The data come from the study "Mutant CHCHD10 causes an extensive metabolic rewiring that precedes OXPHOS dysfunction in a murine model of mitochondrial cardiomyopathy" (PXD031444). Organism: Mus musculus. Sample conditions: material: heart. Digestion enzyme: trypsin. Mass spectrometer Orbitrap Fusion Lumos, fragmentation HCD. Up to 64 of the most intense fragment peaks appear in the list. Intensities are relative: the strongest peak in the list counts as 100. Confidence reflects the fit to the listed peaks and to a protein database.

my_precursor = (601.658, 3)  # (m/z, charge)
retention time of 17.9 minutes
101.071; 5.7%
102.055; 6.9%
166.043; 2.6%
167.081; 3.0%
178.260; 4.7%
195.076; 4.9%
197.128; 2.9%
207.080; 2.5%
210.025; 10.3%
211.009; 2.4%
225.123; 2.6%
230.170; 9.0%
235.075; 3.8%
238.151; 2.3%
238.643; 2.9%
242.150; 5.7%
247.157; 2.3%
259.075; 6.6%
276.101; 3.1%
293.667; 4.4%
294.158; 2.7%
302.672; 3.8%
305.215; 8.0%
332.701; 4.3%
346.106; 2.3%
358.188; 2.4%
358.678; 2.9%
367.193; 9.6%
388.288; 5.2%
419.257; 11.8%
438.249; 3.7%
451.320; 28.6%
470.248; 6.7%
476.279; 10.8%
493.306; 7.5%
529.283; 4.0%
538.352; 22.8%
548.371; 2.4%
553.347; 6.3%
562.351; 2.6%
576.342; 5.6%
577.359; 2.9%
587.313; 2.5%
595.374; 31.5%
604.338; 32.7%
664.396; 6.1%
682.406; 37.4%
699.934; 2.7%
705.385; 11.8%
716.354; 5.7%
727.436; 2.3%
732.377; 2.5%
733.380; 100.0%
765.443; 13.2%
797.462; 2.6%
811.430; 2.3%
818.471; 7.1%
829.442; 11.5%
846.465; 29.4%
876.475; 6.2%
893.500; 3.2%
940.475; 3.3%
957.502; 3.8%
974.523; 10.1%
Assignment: [+304.2071]-NGQEIQM[+15.9949]SGSK[+304.2071] (firm, 99%)
Modifications: a TMTpro tag on the N-terminus, oxidation on M7 and a TMTpro tag on K11
Elemental formula: C62[13C]14H129N17[15N]4O26S
Protein match: Myosin-binding protein C, cardiac-type (Mybpc3, O70468)
Protein positions: 395-405
Taxon: Mus musculus
Stretches of unproven order: none
Matched peaks:
b(4): 733.380
y(4): 682.406
b(3): 604.338
y(3): 595.374
b(5): 846.465
y(1): 451.320
y(2): 538.352
y(5)-CH4SO: 765.443
b(1): 419.257
a(4): 705.385
y(5): 829.442
b(2): 476.279
b(6): 974.523
tag ion: 305.215
a(5): 818.471
imm. E: 102.055
y(6)-H2O 2+: 470.248
y(4)-H2O: 664.396
int IQ: 242.150
imm. Q: 101.071
b(4)-NH3: 716.354
a(3): 576.342
y(4)-H2O 2+: 332.701
int M[+15.9949]S: 235.075
y(6): 957.502
y(6)-NH3: 940.475
y(6)-CH4SO: 893.500
int QM[+15.9949]: 276.101
y(3)-H2O: 577.359
b(3)-NH3: 587.313
int M[+15.9949]S-CO: 207.080
y(5)-H2O: 811.430